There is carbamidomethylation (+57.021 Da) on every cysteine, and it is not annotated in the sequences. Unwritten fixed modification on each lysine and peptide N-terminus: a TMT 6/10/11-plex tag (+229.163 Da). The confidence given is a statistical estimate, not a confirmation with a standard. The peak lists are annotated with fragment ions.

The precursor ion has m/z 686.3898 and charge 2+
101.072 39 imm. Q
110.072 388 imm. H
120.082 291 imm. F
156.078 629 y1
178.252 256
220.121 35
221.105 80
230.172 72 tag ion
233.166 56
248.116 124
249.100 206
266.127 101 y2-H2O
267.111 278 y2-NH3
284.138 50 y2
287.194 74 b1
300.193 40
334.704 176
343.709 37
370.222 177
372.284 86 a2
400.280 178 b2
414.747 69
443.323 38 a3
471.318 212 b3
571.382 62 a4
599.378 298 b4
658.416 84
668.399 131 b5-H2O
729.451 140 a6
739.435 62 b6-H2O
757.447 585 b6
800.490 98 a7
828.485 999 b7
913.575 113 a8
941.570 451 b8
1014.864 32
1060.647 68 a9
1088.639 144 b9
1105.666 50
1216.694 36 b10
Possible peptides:
#1 GLAQSAALFQH (confidence 99%)
Modified residues: only the fixed ones | Molecular formula: C59[13C]4H99N16[15N]O17 | Monoisotopic mass: 1370.7509 Da | Precursor mass error: +10.3 ppm | Taxon: Desulfitobacterium hafniense | Measured neutral mass: 1370.765 Da | Order taken from the database: S5-A6

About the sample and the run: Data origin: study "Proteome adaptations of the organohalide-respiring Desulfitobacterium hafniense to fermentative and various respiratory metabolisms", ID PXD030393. The biological source of the sample is Desulfitobacterium hafniense DCB-2. Recorded for this sample: strain: DCB-2; material: cells; extract: OFF-Gel peptide fraction; fraction: 10. Protein cleavage by trypsin. Fragmentation by HCD; spectra measured on Orbitrap Fusion Lumos.